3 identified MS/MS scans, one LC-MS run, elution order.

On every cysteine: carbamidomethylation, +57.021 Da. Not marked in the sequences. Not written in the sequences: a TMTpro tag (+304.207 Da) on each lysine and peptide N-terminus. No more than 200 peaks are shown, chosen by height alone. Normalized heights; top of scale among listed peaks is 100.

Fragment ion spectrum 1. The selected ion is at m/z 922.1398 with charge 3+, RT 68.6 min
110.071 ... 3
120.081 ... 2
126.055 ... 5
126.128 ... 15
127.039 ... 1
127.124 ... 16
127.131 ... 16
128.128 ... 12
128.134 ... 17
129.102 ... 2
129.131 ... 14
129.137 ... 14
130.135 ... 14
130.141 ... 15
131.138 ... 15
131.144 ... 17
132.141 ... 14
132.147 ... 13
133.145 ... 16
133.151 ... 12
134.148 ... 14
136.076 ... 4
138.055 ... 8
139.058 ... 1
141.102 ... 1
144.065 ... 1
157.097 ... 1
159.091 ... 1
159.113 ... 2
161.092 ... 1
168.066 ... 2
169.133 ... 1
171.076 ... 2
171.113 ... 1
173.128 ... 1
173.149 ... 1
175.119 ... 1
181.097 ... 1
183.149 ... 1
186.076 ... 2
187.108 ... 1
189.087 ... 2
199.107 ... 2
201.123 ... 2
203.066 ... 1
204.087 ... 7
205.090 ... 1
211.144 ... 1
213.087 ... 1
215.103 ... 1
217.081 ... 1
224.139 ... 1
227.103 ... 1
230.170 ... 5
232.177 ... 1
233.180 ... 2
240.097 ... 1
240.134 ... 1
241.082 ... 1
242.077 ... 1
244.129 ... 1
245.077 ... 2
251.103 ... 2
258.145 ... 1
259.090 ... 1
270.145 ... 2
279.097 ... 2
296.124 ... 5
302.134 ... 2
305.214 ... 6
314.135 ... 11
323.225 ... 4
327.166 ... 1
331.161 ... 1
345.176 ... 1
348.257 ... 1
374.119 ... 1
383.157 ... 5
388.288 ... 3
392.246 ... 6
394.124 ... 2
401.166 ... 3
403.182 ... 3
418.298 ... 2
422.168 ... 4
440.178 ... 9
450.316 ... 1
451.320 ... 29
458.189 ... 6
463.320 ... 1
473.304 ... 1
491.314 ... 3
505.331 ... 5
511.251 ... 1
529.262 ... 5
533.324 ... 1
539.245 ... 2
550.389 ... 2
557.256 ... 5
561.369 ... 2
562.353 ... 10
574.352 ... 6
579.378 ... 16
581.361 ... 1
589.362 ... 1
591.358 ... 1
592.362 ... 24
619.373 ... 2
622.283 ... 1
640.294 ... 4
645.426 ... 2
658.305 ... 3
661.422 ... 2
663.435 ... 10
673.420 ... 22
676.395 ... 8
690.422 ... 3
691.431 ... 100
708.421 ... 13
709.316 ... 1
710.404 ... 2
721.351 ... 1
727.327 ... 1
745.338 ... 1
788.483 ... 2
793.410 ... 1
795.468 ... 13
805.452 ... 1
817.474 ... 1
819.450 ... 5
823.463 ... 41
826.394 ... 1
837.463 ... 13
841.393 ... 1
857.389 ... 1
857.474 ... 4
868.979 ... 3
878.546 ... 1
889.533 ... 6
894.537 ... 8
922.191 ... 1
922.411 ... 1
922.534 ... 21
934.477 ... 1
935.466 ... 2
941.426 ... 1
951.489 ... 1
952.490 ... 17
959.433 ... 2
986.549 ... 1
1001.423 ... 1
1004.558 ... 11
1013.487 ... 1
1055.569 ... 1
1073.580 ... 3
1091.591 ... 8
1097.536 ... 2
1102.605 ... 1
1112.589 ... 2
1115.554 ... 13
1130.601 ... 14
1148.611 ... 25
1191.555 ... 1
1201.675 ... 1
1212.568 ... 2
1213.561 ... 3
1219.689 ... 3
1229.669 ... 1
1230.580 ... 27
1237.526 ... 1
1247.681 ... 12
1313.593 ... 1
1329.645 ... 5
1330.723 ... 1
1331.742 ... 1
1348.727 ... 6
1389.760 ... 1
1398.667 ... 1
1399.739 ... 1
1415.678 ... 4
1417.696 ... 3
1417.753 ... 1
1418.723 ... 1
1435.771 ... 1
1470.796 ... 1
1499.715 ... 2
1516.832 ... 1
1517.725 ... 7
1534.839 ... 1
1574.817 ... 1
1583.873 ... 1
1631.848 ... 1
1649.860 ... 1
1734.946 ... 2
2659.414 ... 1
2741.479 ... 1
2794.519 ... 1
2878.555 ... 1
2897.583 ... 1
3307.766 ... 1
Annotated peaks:
451.32,y1 +K
579.38,y2 +Q
708.42,y3 +E
837.46,y4 +E
952.49,y5 +D
1115.55,y6 +Y
1230.58,y7 +D
1329.65,y8 +V
1517.73,y10 +TS
392.25,b1 +S
505.33,b2 +L
592.36,b3 +S
691.43,b4 +V
788.48,b5 +P
889.53,b6 +T
1004.56,b7 +D
1091.59,b8 +S
1148.61,b9 +G
1247.68,b10 +V
1348.73,b11 +T
1435.77,b12 +S
1534.84,b13 +V
1649.86,b14 +D
561.37,y2-18
562.35,y2-17
819.45,y4-18
934.48,y5-18
935.47,y5-17
1097.54,y6-18
1212.57,y7-18
1213.56,y7-17
1398.67,y9-18
1499.72,y10-18
574.35,b3-18
673.42,b4-18
986.55,b7-18
1073.58,b8-18
1130.60,b9-18
1229.67,b10-18
1330.72,b11-18
1417.75,b12-18
1631.85,b14-18
663.44,a4
1219.69,a10
129.10,internal GV-28
157.10,internal GV
159.11,internal SV-28
161.09,internal TS-28
171.08,internal TS-18
171.11,internal PT-28
173.13,internal LS-28
181.10,internal PT-18
187.11,internal SV
189.09,internal TS
199.11,internal PT
201.12,internal LS
203.07,internal DS
215.10,internal VD
217.08,internal TD
240.13,internal GVT-18
244.13,internal SGV
245.08,internal DE
251.10,internal DY-28
258.15,internal GVT
279.10,internal DY
296.12,internal PTD-18
302.13,internal SVD
314.14,internal PTD
345.18,internal SGVT
374.12,internal DEE
394.12,internal DYD
401.17,internal PTDS
403.18,internal TSVD
458.19,internal PTDSG
557.26,internal PTDSGV
136.08,Imm-Y
305.21,intact tag
126.13,reporter ion
127.12,reporter ion
127.13,reporter ion
128.13,reporter ion
128.13,reporter ion
129.13,reporter ion
129.14,reporter ion
130.14,reporter ion
130.14,reporter ion
131.14,reporter ion
131.14,reporter ion
132.14,reporter ion
132.15,reporter ion
133.15,reporter ion
133.15,reporter ion
134.15,reporter ion
Suggested sequence: SLSVPTDSGVTSVDYDEEQK
Estimated confidence: confident, 99%

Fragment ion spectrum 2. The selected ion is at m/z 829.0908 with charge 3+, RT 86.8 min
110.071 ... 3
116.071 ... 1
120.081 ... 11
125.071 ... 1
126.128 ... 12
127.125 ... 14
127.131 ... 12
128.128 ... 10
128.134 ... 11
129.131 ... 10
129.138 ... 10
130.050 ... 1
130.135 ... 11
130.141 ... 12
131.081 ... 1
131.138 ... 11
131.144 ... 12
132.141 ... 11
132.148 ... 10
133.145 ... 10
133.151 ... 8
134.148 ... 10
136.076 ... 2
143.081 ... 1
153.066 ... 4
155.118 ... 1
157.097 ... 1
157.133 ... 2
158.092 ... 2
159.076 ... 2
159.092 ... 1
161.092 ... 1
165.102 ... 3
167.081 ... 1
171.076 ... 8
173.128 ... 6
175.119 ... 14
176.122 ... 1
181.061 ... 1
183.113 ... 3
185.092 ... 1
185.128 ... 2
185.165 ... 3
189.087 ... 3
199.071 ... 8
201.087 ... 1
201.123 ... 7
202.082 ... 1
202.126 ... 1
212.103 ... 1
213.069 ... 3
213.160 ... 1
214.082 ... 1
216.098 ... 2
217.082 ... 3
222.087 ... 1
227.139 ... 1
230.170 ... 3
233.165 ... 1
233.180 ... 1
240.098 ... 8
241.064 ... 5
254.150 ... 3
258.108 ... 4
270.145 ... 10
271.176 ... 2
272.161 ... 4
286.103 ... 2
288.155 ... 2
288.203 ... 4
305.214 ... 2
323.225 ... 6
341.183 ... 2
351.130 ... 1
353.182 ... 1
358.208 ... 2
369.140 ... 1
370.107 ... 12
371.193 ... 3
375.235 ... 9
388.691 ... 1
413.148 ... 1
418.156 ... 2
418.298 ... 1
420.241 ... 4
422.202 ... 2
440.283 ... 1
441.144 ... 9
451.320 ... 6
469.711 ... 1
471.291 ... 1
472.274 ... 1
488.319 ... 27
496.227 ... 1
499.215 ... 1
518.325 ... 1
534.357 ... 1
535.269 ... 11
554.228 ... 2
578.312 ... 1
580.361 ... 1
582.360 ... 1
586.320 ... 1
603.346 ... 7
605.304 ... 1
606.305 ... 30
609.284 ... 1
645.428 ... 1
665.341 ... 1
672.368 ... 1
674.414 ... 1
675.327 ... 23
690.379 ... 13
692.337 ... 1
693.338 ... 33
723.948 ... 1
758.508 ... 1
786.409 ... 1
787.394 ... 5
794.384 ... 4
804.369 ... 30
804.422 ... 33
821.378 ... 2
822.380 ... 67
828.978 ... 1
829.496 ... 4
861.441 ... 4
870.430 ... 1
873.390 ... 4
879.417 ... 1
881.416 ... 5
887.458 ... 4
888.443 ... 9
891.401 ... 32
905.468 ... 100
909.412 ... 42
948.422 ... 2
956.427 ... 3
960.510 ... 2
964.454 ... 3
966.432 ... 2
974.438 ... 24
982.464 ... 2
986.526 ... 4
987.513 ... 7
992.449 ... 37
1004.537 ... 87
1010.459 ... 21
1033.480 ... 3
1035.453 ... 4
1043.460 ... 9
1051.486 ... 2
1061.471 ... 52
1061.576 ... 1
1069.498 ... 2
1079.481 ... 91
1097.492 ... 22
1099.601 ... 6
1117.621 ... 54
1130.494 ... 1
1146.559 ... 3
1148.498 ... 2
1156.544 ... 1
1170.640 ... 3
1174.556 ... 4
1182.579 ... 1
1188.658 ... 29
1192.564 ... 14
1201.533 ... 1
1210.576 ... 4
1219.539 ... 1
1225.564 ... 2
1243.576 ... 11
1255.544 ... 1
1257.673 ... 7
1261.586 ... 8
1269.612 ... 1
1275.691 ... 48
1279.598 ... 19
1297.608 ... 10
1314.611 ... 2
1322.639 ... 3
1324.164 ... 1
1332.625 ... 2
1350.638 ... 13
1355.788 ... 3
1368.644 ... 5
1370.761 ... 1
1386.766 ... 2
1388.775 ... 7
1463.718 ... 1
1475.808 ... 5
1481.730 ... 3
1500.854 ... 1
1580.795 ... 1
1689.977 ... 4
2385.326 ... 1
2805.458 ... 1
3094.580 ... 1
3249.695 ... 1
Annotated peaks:
175.12,y1 +R
288.20,y2 +L
375.24,y3 +S
488.32,y4 +L
603.35,y5 +D
690.38,y6 +S
804.42,y7 +N
905.47,y8 +T
1004.54,y9 +V
1117.62,y10 +L
1188.66,y11 +A
1275.69,y12 +S
1388.78,y13 +L
1475.81,y14 +S
420.24,b1 +D
535.27,b2 +D
606.31,b3 +A
693.34,b4 +S
822.38,b5 +E
909.41,b6 +S
1010.46,b7 +T
1097.49,b8 +S
1210.58,b9 +L
1297.61,b10 +S
1368.64,b11 +A
1481.73,b12 +L
1580.80,b13 +V
158.09,y1-17
271.18,y2-17
358.21,y3-17
471.29,y4-17
586.32,y5-17
672.37,y6-18
786.41,y7-18
787.39,y7-17
887.46,y8-18
888.44,y8-17
986.53,y9-18
987.51,y9-17
1099.60,y10-18
1170.64,y11-18
1257.67,y12-18
1370.76,y13-18
675.33,b4-18
804.37,b5-18
891.40,b6-18
992.45,b7-18
1079.48,b8-18
1192.56,b9-18
1279.60,b10-18
1350.64,b11-18
1463.72,b12-18
578.31,a3
665.34,a4
794.38,a5
881.42,a6
982.46,a7
1069.50,a8
1182.58,a9
1269.61,a10
131.08,internal AS-28
157.13,internal AL-28
159.08,internal AS
161.09,internal ST-28
171.08,internal ST-18
173.13,internal SL-28
183.11,internal SL-18
185.13,internal AL
185.17,internal LV-28
189.09,internal ST
199.07,internal SE-18
201.12,internal SL
202.08,internal NS
213.16,internal LV
216.10,internal TN
217.08,internal SE
254.15,internal LSA-18
270.15,internal SLS-18
272.16,internal LSA
288.16,internal SLS
418.16,internal TNSD
305.21,intact tag
126.13,reporter ion
127.13,reporter ion
127.13,reporter ion
128.13,reporter ion
128.13,reporter ion
129.13,reporter ion
129.14,reporter ion
130.14,reporter ion
130.14,reporter ion
131.14,reporter ion
131.14,reporter ion
132.14,reporter ion
132.15,reporter ion
133.15,reporter ion
133.15,reporter ion
134.15,reporter ion
176.12,y1 isotope
202.13,internal SL isotope
Suggested sequence: DDASESTSLSALVTNSDLSLR
Estimated confidence: confident, 99%

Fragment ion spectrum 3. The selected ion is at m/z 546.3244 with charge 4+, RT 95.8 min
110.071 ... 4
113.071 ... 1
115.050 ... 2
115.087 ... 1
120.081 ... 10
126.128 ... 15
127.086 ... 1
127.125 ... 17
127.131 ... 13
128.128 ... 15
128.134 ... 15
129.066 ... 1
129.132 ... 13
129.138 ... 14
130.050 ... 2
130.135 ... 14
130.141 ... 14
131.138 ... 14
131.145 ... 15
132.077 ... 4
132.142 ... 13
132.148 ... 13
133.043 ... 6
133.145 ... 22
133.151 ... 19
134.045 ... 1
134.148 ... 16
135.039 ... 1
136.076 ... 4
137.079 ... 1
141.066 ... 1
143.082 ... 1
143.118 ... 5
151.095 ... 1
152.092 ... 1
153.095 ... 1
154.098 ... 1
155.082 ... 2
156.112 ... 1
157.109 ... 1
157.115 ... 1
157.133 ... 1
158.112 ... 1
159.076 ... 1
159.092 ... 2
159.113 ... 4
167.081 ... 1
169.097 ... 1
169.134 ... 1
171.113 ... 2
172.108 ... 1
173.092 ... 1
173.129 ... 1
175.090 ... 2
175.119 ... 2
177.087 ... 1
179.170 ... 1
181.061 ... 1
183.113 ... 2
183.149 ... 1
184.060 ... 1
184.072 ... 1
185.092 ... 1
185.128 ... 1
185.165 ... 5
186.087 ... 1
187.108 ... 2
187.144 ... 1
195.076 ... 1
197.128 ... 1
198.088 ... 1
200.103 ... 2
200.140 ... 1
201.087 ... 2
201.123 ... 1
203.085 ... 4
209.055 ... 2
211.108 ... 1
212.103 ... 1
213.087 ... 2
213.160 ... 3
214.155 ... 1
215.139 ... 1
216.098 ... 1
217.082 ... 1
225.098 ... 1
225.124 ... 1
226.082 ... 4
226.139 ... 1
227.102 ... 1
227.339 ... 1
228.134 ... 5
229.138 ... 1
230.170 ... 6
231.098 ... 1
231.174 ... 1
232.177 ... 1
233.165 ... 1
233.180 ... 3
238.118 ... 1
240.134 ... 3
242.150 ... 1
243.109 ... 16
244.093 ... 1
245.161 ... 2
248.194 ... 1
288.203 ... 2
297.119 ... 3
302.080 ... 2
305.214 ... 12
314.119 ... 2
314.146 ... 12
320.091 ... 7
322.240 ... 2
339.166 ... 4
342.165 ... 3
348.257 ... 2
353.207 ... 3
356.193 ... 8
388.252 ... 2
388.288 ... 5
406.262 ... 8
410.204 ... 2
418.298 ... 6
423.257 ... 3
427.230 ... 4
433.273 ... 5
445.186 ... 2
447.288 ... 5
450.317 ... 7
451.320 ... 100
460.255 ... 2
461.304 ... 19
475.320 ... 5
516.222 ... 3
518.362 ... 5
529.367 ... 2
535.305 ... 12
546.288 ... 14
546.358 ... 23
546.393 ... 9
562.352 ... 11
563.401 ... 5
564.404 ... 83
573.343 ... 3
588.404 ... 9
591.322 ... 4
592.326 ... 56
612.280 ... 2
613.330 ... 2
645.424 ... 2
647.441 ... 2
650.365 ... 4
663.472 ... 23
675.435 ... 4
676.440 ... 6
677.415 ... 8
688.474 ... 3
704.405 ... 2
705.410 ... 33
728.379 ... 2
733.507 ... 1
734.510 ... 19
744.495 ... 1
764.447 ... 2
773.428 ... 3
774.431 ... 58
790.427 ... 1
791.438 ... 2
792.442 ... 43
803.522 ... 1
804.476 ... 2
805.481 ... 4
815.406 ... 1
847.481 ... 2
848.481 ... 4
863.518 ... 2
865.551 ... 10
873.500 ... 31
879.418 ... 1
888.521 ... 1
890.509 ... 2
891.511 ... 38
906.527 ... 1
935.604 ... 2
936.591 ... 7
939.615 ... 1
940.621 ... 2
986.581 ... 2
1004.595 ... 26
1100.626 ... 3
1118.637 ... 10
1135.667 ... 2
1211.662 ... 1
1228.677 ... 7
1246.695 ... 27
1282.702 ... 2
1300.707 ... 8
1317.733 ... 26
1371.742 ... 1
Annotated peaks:
451.32,y1 +K
564.40,y2 +I
663.47,y3 +V
734.51,y4 +A
865.55,y5 +M
936.59,y6 +A
406.26,b1 +T
535.31,b2 +E
592.33,b3 +G
705.41,b4 +L
792.44,b5 +S
891.51,b6 +V
1004.60,b7 +L
1118.64,b8 +N
1246.70,b9 +Q
1317.73,b10 +A
546.39,y2-18
774.43,b5-18
873.50,b6-18
986.58,b7-18
1100.63,b8-18
1228.68,b9-18
1300.71,b10-17
677.42,a4
764.45,a5
863.52,a6
143.12,internal GL-28
159.11,internal SV-28
169.10,internal SV-18
171.11,internal GL
172.11,internal QA-28
173.13,internal LS-28
175.09,internal AM-28
183.11,internal LS-18
185.17,internal VL-28
187.11,internal SV
200.10,internal QA
200.14,internal LN-28
201.12,internal LS
203.09,internal AM
213.16,internal VL
228.13,internal LN
243.11,internal NQ
314.15,internal NQA
356.19,internal LNQ
427.23,internal LNQA
445.19,internal NQAM
305.21,intact tag
126.13,reporter ion
127.13,reporter ion
127.13,reporter ion
128.13,reporter ion
128.13,reporter ion
129.13,reporter ion
129.14,reporter ion
130.14,reporter ion
130.14,reporter ion
131.14,reporter ion
131.15,reporter ion
132.14,reporter ion
132.15,reporter ion
133.15,reporter ion
133.15,reporter ion
134.15,reporter ion
229.14,internal LN isotope
Suggested sequence: TEGLSVLNQAMAVIK
Estimated confidence: confident, 99%

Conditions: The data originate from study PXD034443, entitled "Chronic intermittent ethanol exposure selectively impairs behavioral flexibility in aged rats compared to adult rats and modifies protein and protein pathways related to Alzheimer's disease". The specimen is from Rattus norvegicus. Digestion of the proteins employed trypsin. Source instrument: Q Exactive HF.